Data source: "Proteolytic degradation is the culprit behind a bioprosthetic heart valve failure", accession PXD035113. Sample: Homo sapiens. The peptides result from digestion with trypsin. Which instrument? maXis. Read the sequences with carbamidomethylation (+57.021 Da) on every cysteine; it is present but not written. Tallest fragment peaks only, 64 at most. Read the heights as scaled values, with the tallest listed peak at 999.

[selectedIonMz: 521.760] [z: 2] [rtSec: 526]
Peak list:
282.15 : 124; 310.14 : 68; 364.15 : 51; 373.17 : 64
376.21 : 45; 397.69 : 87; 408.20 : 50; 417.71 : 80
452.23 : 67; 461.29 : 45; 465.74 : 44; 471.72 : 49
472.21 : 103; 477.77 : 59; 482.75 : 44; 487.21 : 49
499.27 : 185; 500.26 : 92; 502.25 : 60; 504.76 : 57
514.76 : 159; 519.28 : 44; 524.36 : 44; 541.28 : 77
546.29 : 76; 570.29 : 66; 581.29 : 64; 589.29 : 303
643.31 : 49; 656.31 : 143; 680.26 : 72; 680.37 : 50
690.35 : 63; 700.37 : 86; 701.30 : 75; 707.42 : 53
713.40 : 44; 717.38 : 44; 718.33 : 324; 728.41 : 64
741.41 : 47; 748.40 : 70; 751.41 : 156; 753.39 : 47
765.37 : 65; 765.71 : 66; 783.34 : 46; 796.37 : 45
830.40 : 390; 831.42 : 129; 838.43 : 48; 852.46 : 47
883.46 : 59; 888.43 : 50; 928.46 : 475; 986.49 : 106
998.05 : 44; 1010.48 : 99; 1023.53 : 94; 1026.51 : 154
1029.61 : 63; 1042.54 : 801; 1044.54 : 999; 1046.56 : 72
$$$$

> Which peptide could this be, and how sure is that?
GGPLEHNYR (90%)

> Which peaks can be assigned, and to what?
{"y3": 452.23, "y4": 589.29, "y5-NH3": 701.30, "y5": 718.33, "y7": 928.46}

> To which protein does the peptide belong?
Carbonic anhydrase 5B, mitochondrial (CA5B, Q9Y2D0), residues 117 to 125.

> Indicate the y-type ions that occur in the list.
y3, y4, y5 and y7.

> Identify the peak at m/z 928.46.
That's y7 at m/z 928.46, in other words the last 7 residues (PLEHNYR), charge 1+.

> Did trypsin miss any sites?
No missed cleavages.